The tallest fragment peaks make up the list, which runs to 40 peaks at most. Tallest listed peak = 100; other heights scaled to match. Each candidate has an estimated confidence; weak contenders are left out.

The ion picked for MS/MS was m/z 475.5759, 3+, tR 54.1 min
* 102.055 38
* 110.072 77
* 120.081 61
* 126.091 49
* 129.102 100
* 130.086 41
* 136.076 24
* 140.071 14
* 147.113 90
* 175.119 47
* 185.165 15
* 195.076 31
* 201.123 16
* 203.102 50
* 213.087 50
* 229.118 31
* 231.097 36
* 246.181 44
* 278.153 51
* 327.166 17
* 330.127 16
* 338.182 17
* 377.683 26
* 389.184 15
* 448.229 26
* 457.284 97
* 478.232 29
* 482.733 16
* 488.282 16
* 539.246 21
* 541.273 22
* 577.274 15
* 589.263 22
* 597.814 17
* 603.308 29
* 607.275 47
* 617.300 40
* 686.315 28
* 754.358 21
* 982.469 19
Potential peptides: {"TEIVS(+27.99)LHAQQDR": "85%", "other": "15%"}
Formula: C59H97N19O22 | Mass error: +0.2 ppm | Cleavages seen: 6 of 11 | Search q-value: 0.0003 | Protein match: Mitochondrial calcium uniporter regulator 1 (Mcur1, Q9CXD6) | Neutral mass: 1423.706 Da | Order not fixed by the main ion series: T1-E2, S5-L6, A8-D11
Assignments:
m/z 110.072: Imm-H
m/z 213.087: b2-H2O
m/z 203.102: a2
m/z 175.119: y1
m/z 617.300: y5
m/z 102.055: Imm-E
m/z 231.097: b2
m/z 377.683: y6^2
m/z 541.273: y9^2
m/z 754.358: y6
m/z 982.469: y8
m/z 597.814: y10^2
m/z 482.733: y8-H2O^2

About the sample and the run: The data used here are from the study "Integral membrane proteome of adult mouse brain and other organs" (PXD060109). The biological source of the sample is Mus musculus. The sample: genotype: wild type; material: heart; extract: integral membrane fraction (carbonate-extracted); time: adult. Protease used: trypsin.